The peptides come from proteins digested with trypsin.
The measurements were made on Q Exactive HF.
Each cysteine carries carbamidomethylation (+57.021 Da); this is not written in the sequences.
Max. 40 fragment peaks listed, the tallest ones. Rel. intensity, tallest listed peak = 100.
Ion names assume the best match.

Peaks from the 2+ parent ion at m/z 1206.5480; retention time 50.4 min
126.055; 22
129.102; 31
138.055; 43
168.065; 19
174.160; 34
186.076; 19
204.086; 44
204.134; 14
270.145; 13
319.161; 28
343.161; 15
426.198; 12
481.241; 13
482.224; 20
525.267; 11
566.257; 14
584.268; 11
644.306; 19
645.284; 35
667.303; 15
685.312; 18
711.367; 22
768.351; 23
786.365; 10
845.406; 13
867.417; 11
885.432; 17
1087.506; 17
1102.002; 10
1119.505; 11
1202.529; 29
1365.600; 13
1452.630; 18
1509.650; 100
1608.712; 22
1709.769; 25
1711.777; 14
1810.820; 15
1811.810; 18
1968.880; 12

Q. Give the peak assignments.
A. 129.102 (y1-H2O), 204.134 (y2), 270.145 (internal PAT), 319.161 (y3), 343.161 (b4), 426.198 (b5-H2O), 482.224 (y4), 584.268 (b7-H2O), 645.284 (y5), 685.312 (b8-H2O), 786.365 (b9-H2O), 845.406 (y7), 885.432 (b10-H2O), 1119.505 (y22++), 1202.529 (y11), 1365.600 (y12), 1452.630 (y13), 1509.650 (y14), 1608.712 (y15), 1709.769 (y16), 1810.820 (y17), 1811.810 (y17 iso1), 1968.880 (y19)

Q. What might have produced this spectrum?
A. SSPATSATTVGSYNAGDTVYYN[+0.9840]GK
How sure: 99%